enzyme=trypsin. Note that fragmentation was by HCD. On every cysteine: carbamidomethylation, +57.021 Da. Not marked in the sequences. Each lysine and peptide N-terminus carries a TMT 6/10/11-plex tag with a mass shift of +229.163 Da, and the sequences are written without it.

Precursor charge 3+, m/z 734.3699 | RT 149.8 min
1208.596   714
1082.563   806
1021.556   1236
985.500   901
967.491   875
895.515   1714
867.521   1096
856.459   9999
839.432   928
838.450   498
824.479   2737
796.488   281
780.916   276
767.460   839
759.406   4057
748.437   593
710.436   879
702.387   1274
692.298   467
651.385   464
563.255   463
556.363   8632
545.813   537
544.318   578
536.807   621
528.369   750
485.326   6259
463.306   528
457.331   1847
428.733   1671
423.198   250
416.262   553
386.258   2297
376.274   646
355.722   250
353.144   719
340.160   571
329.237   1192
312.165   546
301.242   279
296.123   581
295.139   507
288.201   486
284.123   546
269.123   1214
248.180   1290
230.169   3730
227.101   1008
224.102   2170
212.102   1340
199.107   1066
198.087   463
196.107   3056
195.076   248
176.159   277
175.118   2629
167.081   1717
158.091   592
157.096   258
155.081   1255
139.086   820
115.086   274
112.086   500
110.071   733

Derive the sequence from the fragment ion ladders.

From precursor m/z 734.3699 and charge 3+, the neutral mass comes to 2200.088 Da.

y ions in order from the C-terminus, measured from water plus a proton (19.018):
y1 175.118: +156.100 = R
y2 288.201: +113.083 = L/I
y3 416.262: +128.061 = Q
y4 544.318: +128.056 = Q
y6 702.387: +158.069 = maybe A + S, or G + T; order not shown
y7 759.406: +57.019 = G
y8 856.459: +97.053 = P
y9 985.500: +129.041 = E
y10 1082.563: +97.063 = P
From the final y ion to the full peptide (MH+): 1118.53 = a stretch of undetermined residues

b series, N-terminal end first, starting from the mass of a proton (1.007):
b1 329.237: +328.230 = V with the terminal +229.16
b2 386.258: +57.021 = G
b3 485.326: +99.068 = V
b4 556.363: +71.037 = A
b6 710.436: +154.073 = maybe G + P; order not shown
b7 767.460: +57.024 = G
b8 824.479: +57.019 = G
b9 895.515: +71.036 = A

From b 895.515, y 1082.563 and the neutral mass: 224.02 = a stretch of undetermined residues

What the steps support is VGVA{154.073}GGA{224.02}PEPG{158.069}QQLR; they leave the rest open. I and L are not distinguished.

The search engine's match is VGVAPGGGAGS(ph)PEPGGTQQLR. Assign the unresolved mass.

Gap 154.073 -> PG (154.074)
Gap 224.02 -> GS(ph) (224.020)
Gap 158.069 -> GT (158.069)
The peptide's calculated mass is 2200.084 Da.

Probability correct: 99%
Explained peaks: 856.46 (y8), 556.36 (b4), 485.33 (b3), 759.41 (y7), 230.17 (intact tag), 824.48 (b8), 175.12 (y1), 386.26 (b2), 457.33 (a3), 895.52 (b9), 428.73 (y8++), 212.10 (int. PGG), 702.39 (y6), 155.08 (int. PG), 1021.56 (b11-H3PO4), 269.12 (int. PGGG), 329.24 (b1), 867.52 (a9), 199.11 (int. PE-CO), 227.10 (int. PE), 839.43 (y8-NH3), 985.50 (y9), 710.44 (b6), 967.49 (y9-H2O), 767.46 (b7), 1082.56 (y10), 528.37 (a4), 1208.60 (y12-H3PO4), 158.09 (y1-NH3), 544.32 (y4), 340.16 (int. PGGGA), 416.26 (y3), 284.12 (int. EPG), 112.09 (imm R-NH3), 838.45 (y8-H2O), 288.20 (y2), 796.49 (a8), 301.24 (a1), 157.10 (int. GV)